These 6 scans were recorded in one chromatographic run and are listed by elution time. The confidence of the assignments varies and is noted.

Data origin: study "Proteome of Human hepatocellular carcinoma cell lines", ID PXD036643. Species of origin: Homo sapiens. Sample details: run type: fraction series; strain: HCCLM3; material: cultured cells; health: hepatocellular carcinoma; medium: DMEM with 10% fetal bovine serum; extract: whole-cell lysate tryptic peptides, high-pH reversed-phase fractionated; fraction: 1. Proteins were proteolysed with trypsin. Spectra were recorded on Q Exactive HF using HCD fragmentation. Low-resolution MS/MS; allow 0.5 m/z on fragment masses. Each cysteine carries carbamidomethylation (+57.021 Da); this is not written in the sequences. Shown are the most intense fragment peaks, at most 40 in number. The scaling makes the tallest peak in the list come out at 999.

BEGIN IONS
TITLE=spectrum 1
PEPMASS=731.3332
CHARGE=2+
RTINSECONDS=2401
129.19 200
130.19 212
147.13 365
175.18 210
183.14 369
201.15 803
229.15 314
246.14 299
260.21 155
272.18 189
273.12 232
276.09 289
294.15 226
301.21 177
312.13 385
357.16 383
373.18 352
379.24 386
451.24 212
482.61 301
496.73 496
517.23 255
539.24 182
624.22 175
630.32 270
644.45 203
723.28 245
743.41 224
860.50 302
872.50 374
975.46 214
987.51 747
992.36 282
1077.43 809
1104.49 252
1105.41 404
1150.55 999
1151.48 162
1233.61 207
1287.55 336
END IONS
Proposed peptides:
1) DLEEDHACIPIK with a sodium ion in place of a proton (+21.982 Da); the site is not settled (90%)
Neutral mass: 1460.652 Da
Peak assignments: 147.13 y1 +K, 260.21 y2 +I, 357.16 y3 +P, 630.32 y5 +CI, 975.46 y8 +D[+21.9819]HA, 1104.49 y9 +E, 1233.61 y10 +E, 229.15 b2 +DL, 624.22 b5 +EED[+21.9819], 992.36 b8 +HAC, 496.73 b8²⁺, 1105.41 b9 +I, 201.15 a2, 723.28 parent-NH3²⁺

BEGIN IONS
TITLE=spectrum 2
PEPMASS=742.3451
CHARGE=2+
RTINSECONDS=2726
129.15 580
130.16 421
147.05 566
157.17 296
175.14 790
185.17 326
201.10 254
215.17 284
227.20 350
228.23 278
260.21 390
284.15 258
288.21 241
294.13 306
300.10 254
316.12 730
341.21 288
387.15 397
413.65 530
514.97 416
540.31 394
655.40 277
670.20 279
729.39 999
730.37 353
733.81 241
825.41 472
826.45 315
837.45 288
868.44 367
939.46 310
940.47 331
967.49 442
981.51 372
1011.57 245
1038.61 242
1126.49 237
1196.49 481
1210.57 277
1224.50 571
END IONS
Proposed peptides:
1) DSAGDSDVVVQELK and a sodium ion in place of a proton (+21.982 Da), position not fixed by the fragments (90%)
Neutral mass: 1482.676 Da
Peak assignments: 147.05 y1 +K, 260.21 y2 +L, 1038.61 y9, 1210.57 y11 +GD, 670.20 b7, 868.44 b9 +VV, 967.49 b10 +V, 1224.50 b12 +QE, 129.15 y1-H2O, 185.17 b2-H2O, 175.14 a2

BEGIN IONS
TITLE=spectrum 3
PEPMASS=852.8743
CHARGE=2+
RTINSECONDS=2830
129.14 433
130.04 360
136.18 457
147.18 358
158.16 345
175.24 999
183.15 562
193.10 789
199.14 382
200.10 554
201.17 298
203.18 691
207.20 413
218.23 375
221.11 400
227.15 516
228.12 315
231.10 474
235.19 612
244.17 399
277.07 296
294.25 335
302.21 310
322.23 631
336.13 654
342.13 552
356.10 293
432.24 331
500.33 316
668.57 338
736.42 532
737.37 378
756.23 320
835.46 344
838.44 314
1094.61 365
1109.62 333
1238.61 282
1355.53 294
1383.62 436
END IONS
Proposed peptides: unknown
Neutral mass: 1703.734 Da

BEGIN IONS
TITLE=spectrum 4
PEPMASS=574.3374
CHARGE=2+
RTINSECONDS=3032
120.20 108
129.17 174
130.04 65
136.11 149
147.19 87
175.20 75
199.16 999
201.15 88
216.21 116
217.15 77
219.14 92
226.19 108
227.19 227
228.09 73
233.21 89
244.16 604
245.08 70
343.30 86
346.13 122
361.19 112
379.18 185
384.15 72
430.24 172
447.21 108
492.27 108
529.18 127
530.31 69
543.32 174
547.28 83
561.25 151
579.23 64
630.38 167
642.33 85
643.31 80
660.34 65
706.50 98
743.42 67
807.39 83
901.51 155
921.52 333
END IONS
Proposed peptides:
1) LINTYISVPK (99%)
Mods: none
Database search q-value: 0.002
Neutral mass: 1146.660 Da
Peak assignments: 147.19 y1 +K, 244.16 y2 +P, 343.30 y3 +V, 430.24 y4 +S, 543.32 y5 +I, 706.50 y6 +Y, 807.39 y7 +T, 921.52 y8 +N, 227.19 b2 +LI, 129.17 y1-H2O, 226.19 y2-H2O, 199.16 a2, 136.11 imm Y

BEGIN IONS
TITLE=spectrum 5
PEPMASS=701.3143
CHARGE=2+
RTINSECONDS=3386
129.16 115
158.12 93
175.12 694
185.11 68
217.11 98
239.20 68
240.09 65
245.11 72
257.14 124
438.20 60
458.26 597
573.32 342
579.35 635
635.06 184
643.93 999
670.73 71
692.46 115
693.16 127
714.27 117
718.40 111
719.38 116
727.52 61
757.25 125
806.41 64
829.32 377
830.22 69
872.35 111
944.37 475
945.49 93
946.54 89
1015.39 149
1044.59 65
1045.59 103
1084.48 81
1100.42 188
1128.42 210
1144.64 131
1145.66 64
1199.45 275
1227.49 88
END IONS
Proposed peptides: no reliable match
Neutral mass: 1400.614 Da

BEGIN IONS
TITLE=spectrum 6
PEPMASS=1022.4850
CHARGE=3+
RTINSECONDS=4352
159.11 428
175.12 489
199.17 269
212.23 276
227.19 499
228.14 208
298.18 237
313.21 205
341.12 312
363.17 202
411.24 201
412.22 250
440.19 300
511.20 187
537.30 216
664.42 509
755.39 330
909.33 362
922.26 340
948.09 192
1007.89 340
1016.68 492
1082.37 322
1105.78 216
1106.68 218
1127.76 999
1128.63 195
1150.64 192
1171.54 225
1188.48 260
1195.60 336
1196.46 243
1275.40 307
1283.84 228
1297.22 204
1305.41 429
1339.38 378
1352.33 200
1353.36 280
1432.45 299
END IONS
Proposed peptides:
1) GGPEVQQVPAGERPLWFICSGMGTQWR + a sodium ion in place of a proton (+21.982 Da) (site open) (40%)
2) another sequence or form (60%)
Neutral mass: 3064.433 Da
Peak assignments: 175.12 y1 +R, 922.26 y8, 1082.37 y9 +C, 1195.60 y10 +I, 948.09 y15²⁺, 1352.33 y23²⁺, 212.23 b3 +GGP, 363.17 b4 +E[+21.9819], 1171.54 b12, 664.42 b13²⁺ +R, 1353.36 b25²⁺, 1016.68 parent-H2O³⁺, 159.11 imm W, 1196.46 y10 iso1